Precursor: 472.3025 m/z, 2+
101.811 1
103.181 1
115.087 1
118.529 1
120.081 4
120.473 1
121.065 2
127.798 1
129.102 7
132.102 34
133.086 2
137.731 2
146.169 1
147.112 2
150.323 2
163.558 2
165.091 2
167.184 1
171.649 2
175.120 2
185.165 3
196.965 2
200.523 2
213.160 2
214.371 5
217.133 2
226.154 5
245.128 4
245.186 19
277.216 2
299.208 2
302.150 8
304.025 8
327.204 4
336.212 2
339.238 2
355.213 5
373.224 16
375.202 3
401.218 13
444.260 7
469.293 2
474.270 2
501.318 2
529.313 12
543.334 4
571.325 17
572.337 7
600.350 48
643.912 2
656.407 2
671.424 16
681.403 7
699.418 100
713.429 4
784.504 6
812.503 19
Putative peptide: KPFGVAVIL 99%
Modifications: none
Molecular formula: C47H78N10O10
Monoisotopic mass: 942.5902 Da
Backbone bonds with an ion: 6 of 8
Protein match: Nitroreducatase family protein (HCBAA847_0825, A0AAI8MM00)
Residues: 168-176
Protein's organism: Helicobacter cinaedi
Peptide ends: one end was not made by the enzyme
Fragment ions: 132.10 [y1], 245.19 [y2], 226.15 [b2], 373.22 [b3], 529.31 [b5], 600.35 [b6], 699.42 [b7], 812.50 [b8], 355.21 [b3-H2O], 681.40 [b7-H2O], 501.32 [a5], 671.42 [a7], 784.50 [a8], 185.17 [int(VI-CO)], 213.16 [int(VI)], 217.13 [int(PF-CO)], 245.13 [int(PF)], 302.15 [int(PFG)], 327.20 [int(GVAV)], 375.20 [int(FGVA)], 401.22 [int(PFGV)], 571.33 [int(PFGVAV)], 120.08 [Imm-F]

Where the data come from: Derived from Helicobacter cinaedi CCUG 18818 = ATCC BAA-847. Recorded for this sample: strain: ATCC BAA-847. The digest was prepared with trypsin. MS instrument: Q Exactive HF.